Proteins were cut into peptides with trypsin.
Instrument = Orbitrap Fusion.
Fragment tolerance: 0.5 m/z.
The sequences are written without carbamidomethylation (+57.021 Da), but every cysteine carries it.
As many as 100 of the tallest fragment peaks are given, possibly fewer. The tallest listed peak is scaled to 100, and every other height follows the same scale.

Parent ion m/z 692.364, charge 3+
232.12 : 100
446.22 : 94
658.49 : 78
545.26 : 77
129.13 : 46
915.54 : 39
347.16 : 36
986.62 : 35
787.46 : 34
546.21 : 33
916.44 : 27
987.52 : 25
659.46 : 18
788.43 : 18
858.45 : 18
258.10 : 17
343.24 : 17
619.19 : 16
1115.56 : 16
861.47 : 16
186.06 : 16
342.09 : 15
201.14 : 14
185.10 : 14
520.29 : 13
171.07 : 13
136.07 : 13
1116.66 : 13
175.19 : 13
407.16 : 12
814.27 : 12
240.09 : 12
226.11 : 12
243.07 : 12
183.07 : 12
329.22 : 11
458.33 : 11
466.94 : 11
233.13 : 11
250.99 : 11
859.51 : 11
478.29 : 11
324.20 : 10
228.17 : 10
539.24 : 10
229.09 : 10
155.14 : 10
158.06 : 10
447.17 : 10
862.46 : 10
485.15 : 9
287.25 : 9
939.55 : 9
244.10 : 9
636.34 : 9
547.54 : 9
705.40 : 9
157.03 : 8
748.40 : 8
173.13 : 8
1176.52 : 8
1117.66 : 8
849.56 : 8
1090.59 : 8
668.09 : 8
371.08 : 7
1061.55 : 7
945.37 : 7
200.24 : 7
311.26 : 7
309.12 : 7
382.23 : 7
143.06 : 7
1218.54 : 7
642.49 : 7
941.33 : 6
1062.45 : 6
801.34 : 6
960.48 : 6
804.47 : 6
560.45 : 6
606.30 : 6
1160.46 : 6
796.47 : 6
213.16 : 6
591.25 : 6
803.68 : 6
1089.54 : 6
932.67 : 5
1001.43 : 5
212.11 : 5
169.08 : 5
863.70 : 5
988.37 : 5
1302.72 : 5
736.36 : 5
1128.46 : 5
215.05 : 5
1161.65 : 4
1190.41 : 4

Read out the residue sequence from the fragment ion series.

The 3+ precursor at m/z 692.364 corresponds to a neutral mass of 2074.070 Da.

Reading from the C-terminal end, the y series starts at water plus a proton (19.018):
y1 175.19: +156.17 = R
y2 232.12: +56.93 = G
y3 347.16: +115.04 = D
y4 446.22: +99.06 = V
y5 545.26: +99.04 = V
y6 658.49: +113.23 = L/I
y7 787.46: +128.97 = E
y8 858.45: +70.99 = A
y9 915.54: +57.09 = G
y10 986.62: +71.08 = A
y11 1115.56: +128.94 = E
Whole peptide (MH+) minus the last y ion: 959.52 = an open gap

b series, N-terminal residue first, counted from a proton (1.007):
b2 228.17: +227.16 = a gap that fits A + R, or K/Q + V, or L/I + N (order open)
b3 343.24: +115.07 = D
b? 804.47: +461.23 = an open gap
b? 861.47: +57.00 = G
b? 960.48: +99.01 = V
b? 1089.54: +129.06 = E
b? 1160.46: +70.92 = A

Partial sequence: <227.16>D<461.23>GVEAGAELVVDGR. I and L are not distinguished.

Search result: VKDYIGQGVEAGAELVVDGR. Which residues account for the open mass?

Gap 227.16 -> VK (227.163)
Gap 461.23 -> YIGQ (461.227)
Total: 2074.069 Da calculated, 2074.070 Da from the precursor.

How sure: 0.99
Marked peaks: y1 175.19; y2 232.12; y3 347.16; y4 446.22; y5 545.26; y6 658.49; y7 787.46; y8 858.45; y9 915.54; y9(2+) 458.33; y10 986.62; y11 1115.56; b2 228.17; b3 343.24; b7 804.47; b8 861.47; b9 960.48; b10 1089.54; b11 1160.46; y1-17 158.06; a2 200.24; a4 478.29; Imm-Y 136.07; y4 13C 447.17; y5 13C 546.21; y6 13C 659.46; y7 13C 788.43; y8 13C 859.51; b8 13C 862.46; y9 13C 916.44; y10 13C 987.52; y11 13C 1116.66; b11 13C 1161.65